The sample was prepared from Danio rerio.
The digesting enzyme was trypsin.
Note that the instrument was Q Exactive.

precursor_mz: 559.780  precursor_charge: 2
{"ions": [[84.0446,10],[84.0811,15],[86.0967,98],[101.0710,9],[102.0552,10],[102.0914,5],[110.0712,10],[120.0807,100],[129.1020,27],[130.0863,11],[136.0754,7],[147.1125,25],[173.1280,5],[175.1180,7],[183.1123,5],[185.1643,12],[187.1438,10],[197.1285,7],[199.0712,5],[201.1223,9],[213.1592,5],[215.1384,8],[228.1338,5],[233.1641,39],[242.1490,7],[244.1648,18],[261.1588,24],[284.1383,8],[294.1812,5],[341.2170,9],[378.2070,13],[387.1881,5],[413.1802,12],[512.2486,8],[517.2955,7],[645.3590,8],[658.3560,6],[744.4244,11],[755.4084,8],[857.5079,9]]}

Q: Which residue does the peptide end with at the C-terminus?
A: Lysine, symbol K.

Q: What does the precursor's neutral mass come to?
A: 1117.545 Da, where the mass equals 2 times (m/z − 1.00728).

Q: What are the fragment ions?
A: 84.0446 = Imm-E-H2O, 84.0811 = Imm-K-NH3, 102.0552 = a1, 120.0807 = Imm-F, 129.1020 = y1-H2O, 130.0863 = y1-NH3, 147.1125 = y1, 199.0712 = b2-H2O, 244.1648 = y2, 378.2070 = y6^2, 413.1802 = internal PWE, 512.2486 = internal PWEV, 658.3560 = y5, 755.4084 = y6

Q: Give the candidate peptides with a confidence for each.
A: {"ESFPWEVPK": "very high"}
Likely interfering peptide: LFLVQLQEK, 2+, precursor 559.33. Ions: 261.1588 = b2, 517.2955 = y4, 645.3590 = y5, 744.4244 = y6, 857.5079 = y7